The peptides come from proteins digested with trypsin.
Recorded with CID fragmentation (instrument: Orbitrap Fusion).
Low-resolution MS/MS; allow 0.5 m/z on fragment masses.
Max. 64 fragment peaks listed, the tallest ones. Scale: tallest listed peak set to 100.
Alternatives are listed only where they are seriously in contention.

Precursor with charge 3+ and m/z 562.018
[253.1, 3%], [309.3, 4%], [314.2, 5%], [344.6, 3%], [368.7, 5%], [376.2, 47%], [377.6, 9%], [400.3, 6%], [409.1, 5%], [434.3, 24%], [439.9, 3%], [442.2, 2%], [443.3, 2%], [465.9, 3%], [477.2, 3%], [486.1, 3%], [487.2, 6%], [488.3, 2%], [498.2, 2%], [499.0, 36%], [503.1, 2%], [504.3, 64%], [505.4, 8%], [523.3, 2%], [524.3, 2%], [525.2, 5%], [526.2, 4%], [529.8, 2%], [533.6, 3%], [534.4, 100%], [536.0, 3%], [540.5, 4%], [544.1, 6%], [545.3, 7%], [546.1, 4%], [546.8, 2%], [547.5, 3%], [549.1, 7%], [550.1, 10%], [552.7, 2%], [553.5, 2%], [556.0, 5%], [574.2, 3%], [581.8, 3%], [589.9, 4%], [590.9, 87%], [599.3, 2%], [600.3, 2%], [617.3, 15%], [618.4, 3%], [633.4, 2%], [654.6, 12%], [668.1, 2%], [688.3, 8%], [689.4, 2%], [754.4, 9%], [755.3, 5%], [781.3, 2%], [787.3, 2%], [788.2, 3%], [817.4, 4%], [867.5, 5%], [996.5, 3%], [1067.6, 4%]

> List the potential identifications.
1. (tmt)-VAPSK(ac)LEALQK(tmt) [0.99]

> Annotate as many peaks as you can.
376.2	y1+
377.6	b5++
434.3	b6++
465.9	y6++
499.0	b7++
504.3	y2+
505.4	y2+ isotope
534.4	b8++
590.9	b9++
617.3	y3+
618.4	y3+ isotope
654.6	b10++
688.3	y4+
689.4	y4+ isotope
754.4	b5+
755.3	b5+ isotope
817.4	y5+
867.5	b6+
996.5	b7+
1067.6	b8+

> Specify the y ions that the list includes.
y1, y2, y3, y4, y5 and y6.

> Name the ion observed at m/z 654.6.
m/z 654.6 is labelled b10++, which refers to the first 10 residues (VAPSKLEALQ), charge 2+.

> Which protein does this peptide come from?
Negative elongation factor B (NELFB, Q8WX92), residues 515 to 525.

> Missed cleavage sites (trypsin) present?
No missed cleavages.